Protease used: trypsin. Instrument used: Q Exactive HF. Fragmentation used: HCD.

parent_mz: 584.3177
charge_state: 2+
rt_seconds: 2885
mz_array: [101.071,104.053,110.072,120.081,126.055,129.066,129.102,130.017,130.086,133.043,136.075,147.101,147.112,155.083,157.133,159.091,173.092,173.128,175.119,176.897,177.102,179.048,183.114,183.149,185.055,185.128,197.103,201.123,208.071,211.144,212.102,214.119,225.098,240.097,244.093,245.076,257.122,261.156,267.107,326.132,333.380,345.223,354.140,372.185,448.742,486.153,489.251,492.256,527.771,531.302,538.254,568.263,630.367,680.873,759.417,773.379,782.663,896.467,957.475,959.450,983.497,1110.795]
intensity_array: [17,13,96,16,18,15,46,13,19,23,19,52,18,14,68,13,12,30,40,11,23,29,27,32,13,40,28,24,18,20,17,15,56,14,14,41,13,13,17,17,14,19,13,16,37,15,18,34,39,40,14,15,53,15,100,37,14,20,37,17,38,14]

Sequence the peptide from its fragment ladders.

A precursor at m/z 584.3177 with charge 2+ means a neutral mass of 1166.621 Da.

y series, read from the C-terminus, beginning at water plus a proton (19.018):
y1 175.119: +156.101 = R
y3 345.223: +170.104 = a gap that could be A + V, or G + L/I
y4 531.302: +186.079 = W
y5 630.367: +99.065 = V
y6 759.417: +129.050 = E
y7 896.467: +137.050 = H
y8 983.497: +87.030 = S
Taking the last y ion from MH+ leaves 184.13 = a gap that could be A + L/I

The b ladder begins at 1.007 (a proton) and is read from the N-terminus:
b2 185.128: +184.121 = a gap that could be A + L/I
b? 538.254: +353.126 = residues left unassigned

Combined: {184.121}SHEVW{170.104}R. These steps give only the mass of each gap.

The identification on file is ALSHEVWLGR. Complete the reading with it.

AL accounts for the 184.121 gap (calc. 184.121).
LG accounts for the 170.104 gap (calc. 170.106).
Peptide mass: 1166.620 Da (calculated).

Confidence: confident
Annotated peaks: 110.072 -> imm H | 157.133 -> a2 | 159.091 -> imm W | 175.119 -> y1 | 185.128 -> b2 | 345.223 -> y3 | 354.140 -> internal SHE | 448.742 -> y7 2+ | 492.256 -> y8 2+ | 531.302 -> y4 | 538.254 -> b5 | 630.367 -> y5 | 759.417 -> y6 | 896.467 -> y7 | 983.497 -> y8